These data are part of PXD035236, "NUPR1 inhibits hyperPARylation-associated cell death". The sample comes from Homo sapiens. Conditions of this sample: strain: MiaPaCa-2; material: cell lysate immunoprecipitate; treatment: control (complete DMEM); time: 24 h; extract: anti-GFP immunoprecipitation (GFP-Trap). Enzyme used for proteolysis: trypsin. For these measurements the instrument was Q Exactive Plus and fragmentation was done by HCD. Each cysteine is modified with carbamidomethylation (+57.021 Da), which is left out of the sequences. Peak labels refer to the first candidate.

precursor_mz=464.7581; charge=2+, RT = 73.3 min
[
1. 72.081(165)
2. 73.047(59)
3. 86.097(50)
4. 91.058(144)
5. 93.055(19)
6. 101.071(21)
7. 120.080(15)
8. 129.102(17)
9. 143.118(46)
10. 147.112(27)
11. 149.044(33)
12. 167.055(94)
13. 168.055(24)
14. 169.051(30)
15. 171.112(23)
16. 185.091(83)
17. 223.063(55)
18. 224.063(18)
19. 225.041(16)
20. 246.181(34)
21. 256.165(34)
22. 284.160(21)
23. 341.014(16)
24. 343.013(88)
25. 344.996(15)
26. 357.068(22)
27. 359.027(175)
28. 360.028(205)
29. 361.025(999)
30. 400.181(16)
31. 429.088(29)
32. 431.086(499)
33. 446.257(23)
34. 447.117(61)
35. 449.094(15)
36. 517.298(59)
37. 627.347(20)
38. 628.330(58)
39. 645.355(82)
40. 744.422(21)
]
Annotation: 147.11 is y1 +K; 246.18 is y2 +V; 446.26 is y4 +AE; 517.30 is y5 +A; 645.36 is y6 +Q; 744.42 is y7 +V; 185.09 is b2 +[+42.0106]-AA; 284.16 is b3 +V; 129.10 is y1-H2O; 627.35 is y6-H2O; 628.33 is y6-NH3; 256.17 is a3; 72.08 is V immonium; 101.07 is Q immonium
Interpretation: [+42.0106]-AAVQAAEVK 99%
Modifications: acetylation on the N-terminus; Formula: C40H69N11O14; Explained intensity: 19%; Bond coverage: 6 of 8; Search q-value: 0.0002; Protein: Lysine--tRNA ligase (KARS1, Q15046); Protein positions: 2-10; Protein's organism: Homo sapiens; Neutral mass: 927.502 Da; Order taken from the database: A1-A2, A6-E7